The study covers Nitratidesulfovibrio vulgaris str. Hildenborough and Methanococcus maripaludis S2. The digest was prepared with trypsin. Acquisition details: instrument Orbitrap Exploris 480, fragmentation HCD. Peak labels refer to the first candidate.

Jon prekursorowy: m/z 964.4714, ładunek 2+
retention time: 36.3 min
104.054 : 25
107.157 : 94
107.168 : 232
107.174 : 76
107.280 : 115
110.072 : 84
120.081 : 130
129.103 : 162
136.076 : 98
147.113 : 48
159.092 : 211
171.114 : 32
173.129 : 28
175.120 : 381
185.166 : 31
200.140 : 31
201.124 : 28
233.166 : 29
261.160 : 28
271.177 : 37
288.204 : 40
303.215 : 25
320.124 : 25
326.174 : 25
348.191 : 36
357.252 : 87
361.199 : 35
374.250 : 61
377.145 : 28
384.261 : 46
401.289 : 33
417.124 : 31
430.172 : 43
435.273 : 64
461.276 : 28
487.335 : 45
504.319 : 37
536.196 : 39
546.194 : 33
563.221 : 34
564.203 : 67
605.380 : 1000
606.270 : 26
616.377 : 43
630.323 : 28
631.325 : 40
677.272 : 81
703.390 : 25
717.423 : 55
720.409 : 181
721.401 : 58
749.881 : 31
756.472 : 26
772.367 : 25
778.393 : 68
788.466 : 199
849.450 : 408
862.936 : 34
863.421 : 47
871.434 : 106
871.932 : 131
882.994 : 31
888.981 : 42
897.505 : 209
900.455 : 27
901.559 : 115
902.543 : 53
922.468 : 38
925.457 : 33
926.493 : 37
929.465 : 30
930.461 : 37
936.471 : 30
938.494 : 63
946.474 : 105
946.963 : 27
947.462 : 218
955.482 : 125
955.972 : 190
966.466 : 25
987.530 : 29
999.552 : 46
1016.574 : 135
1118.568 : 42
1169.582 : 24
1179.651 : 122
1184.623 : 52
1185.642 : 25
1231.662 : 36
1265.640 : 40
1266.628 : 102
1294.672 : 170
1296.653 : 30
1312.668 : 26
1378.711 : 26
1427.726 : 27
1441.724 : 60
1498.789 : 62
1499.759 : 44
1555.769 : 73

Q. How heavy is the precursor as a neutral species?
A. That works out to 1926.928 Da: (m/z − 1.00728) × 2.

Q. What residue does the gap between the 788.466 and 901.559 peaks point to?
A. The difference is 113.093, which corresponds to leucine or isoleucine (L/I), residue mass 113.084.

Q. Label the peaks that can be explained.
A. 175.120 = y1, 303.215 = y2, 374.250 = y3, 487.335 = y4, 616.377 = y5, 717.423 = y6, 788.466 = y7, 901.559 = y8, 1016.574 = y9, 1179.651 = y10, 1294.672 = y11, 1441.724 = y12, 749.881 = y13++, 1555.769 = y14, 778.393 = y14++, 871.434 = y15++, 430.172 = b4, 999.552 = y9-NH3, 320.124 = internal GFD, 377.145 = internal GGFD, 120.081 = imm(F), 136.076 = imm(Y), 159.092 = imm(W), 871.932 = y15++ M+1

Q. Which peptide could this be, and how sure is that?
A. GEWGGFDYDIATEIAKR
Estimated confidence: high, 99%